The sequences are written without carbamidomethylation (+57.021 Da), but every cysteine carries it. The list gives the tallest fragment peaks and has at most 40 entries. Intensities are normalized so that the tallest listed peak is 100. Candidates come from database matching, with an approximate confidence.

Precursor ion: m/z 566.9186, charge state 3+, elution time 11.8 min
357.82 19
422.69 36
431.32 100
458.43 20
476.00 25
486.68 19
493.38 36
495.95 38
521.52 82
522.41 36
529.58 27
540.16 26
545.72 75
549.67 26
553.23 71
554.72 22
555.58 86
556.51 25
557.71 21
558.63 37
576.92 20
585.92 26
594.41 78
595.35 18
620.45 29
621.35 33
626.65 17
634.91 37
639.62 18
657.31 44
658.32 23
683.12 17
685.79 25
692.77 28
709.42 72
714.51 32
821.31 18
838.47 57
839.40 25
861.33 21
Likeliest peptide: KAEEAQGM(ox)EDYNAAR
Conf.: 99%
Modified residues: oxidation on M8 | Monoisotopic mass: 1697.7315 Da | Precursor error: +1.4 ppm | Intensity explained: 53% | Protein: Uncharacterized protein (CLNEO_17500, A0A136WEF2) | Order not fixed by the main ion series: K1-E3, N12-R15
Fragment matches: 357.82: b7++; 431.32: y4; 458.43: b4; 493.38: y8++; 495.95: b9++; 553.23: b10++; 585.92: y10++; 594.41: y5; 595.35: y5 M+1; 621.35: y11++; 634.91: b11++; 657.31: b6; 658.32: b6 M+1; 685.79: y12++; 709.42: y6; 714.51: b7; 838.47: y7; 839.40: y7 M+1; 861.33: b8

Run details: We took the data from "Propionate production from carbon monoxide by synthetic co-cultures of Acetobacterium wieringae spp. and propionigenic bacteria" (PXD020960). The study covers Acetobacterium wieringae and Anaerotignum neopropionicum DSM 3847. Sample conditions: strain: Acetobacterium wieringae strain JM + Anaerotignum neopropionicum DSM 3847; material: cell pellet; treatment: carbon monoxide with 20 mM acetate; medium: basal medium with 1 mM formate, 0.1 g/L yeast extract, 20 mM acetate, CO/N2/CO2 (50:30:20) headspace; time: day 15; extract: SDS lysate, in-gel trypsin digest; fraction: gel slice 3. Proteolytic enzyme: trypsin. Measured on LTQ Orbitrap (CID). MS2 resolution: low (0.5 m/z tolerance).